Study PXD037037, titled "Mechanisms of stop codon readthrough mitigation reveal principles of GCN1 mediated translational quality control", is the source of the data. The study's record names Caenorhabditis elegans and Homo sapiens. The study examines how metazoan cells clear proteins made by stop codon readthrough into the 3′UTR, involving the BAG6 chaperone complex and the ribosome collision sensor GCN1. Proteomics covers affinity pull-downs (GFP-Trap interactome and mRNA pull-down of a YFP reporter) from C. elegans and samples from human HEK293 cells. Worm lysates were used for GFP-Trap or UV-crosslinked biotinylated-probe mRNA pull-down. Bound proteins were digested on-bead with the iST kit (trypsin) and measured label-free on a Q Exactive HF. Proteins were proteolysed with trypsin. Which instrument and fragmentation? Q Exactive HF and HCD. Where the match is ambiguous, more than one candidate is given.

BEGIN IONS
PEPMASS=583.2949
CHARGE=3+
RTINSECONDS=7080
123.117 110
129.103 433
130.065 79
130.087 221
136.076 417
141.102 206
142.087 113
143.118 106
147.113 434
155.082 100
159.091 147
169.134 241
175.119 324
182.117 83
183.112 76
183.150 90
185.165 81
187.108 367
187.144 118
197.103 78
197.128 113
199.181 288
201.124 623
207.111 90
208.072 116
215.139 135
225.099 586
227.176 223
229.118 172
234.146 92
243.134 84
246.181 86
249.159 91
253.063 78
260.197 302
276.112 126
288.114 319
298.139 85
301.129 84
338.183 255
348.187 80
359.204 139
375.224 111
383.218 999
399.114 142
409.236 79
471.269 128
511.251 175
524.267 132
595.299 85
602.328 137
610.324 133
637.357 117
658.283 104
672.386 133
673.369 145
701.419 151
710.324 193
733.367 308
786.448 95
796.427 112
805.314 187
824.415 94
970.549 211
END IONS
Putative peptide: SHLWADIEK(cm)VYNSK 75%
Observed mass: 1746.863 Da
Matched peaks: y1-18 129.103, y1-17 130.087, Imm-Y 136.076, y1 147.113, Imm-W 159.091, a2 197.103, b2 225.099, y2 234.146, b3 338.183, y3 348.187, y4 511.251, b4 524.267, b5 595.299, y5 610.324, b6 710.324, y6 796.427